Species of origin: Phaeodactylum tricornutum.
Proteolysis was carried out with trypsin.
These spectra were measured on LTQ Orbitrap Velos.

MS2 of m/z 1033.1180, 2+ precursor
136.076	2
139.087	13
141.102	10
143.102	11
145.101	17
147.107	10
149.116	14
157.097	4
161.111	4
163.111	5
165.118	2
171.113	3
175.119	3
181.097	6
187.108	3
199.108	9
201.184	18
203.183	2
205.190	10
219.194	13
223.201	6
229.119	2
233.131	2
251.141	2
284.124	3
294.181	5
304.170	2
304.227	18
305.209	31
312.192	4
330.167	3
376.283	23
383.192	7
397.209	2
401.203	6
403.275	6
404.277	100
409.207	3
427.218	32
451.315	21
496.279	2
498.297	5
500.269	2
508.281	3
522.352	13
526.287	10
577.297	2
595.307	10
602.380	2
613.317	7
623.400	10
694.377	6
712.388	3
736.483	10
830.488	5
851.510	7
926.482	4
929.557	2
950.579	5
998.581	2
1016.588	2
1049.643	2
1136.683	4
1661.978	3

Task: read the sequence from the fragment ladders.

The precursor at m/z 1033.1180, charge 2+, has a neutral mass of 2064.221 Da.

y-ion ladder, read starting at the C-terminus, from H2O plus a proton (19.018):
y1 451.315: +432.297 = K(+304.21)
y2 522.352: +71.037 = A
y3 623.400: +101.048 = T
y4 736.483: +113.083 = L/I
y5 851.510: +115.027 = D
y6 950.579: +99.069 = V
y7 1049.643: +99.064 = V
y8 1136.683: +87.040 = S
Remainder from the last y ion to MH+: 928.55 = a gap, left open

b ladder as read from the N-terminus, with a proton (1.007) as the base:
b1 404.277: +403.270 = V with the terminal +304.21
b3 602.380: +198.103 = possibly P + T (order not shown)
b5 830.488: +228.108 = possibly D + L/I, or E + V, or M + P (order not shown)
b6 929.557: +99.069 = V
b7 1016.588: +87.031 = S

What the steps support is [iTRAQ8plex]-V(198.103 Da)(228.108 Da)VSVVDLTAK[iTRAQ8plex]; they leave the rest open. I and L are not distinguished.

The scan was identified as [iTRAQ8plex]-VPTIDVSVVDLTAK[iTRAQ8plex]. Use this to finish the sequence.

The gap of 198.103 is PT, calculated 198.100.
The gap of 228.108 is ID, calculated 228.111.
Total: 2064.229 Da calculated, 2064.221 Da from the precursor.

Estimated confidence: 99%
Fragment ions: int. PTI-H2O 294.181 | intact tag 305.209 | int. PTI 312.192 | int. TID 330.167 | a1+ 376.283 | int. DVSV 401.203 | b1+ 404.277 | int. PTID 427.218 | y1+ 451.315 | y2+ 522.352 | int. PTIDV 526.287 | b3+ 602.380 | int. PTIDVS 613.317 | y3+ 623.400 | y4+ 736.483 | b5+ 830.488 | y5+ 851.510 | b6+ 929.557 | y6+ 950.579 | b7-H2O+ 998.581 | b7+ 1016.588 | y7+ 1049.643 | y8+ 1136.683